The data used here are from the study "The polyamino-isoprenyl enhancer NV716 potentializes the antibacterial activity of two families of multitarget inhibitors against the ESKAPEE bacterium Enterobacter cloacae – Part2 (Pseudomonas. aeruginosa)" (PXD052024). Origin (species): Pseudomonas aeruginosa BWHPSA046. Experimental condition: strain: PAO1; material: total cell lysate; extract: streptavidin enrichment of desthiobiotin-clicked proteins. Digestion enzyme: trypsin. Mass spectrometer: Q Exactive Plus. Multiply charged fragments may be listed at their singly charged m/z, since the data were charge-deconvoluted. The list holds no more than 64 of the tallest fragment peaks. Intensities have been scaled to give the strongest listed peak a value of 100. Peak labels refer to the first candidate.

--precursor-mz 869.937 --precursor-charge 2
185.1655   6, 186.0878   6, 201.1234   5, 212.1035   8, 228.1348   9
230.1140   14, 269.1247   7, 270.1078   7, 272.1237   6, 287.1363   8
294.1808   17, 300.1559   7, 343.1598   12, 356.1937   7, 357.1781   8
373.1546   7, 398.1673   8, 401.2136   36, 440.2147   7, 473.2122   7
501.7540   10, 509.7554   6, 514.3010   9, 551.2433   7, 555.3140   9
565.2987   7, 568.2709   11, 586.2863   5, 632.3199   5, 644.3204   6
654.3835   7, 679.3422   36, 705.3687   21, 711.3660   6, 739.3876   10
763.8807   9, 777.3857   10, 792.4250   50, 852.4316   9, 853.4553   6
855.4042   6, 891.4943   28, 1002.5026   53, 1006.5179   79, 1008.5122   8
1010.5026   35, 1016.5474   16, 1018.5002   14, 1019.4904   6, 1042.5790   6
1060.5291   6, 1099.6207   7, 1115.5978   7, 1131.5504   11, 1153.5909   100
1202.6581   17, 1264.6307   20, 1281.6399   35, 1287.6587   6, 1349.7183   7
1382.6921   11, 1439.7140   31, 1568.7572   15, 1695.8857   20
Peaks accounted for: 1153.59 (y9); 1006.52 (y8); 792.43 (y6); 679.34 (y5); 1281.64 (y10); 1439.71 (y12); 891.49 (y7); 1264.63 (y10-NH3); 294.18 (y2); 1568.76 (y13); 230.11 (TQ internal); 1382.69 (y11); 568.27 (b6-H2O); 228.13 (LN internal); 212.10 (TQ-H2O internal); 287.14 (GTQ internal); 357.18 (b4); 300.16 (b3); 269.12 (GTQ-H2O internal); 440.21 (b5-H2O); 565.30 (y4); 272.12 (D(cam)V internal); 1060.53 (b10); 632.32 (y10-H2O^2+); 586.29 (b6)
Best hit: AVEGTQFDVLND(cam)VFK (prob. 75%)
Precursor neutral mass: 1737.859 Da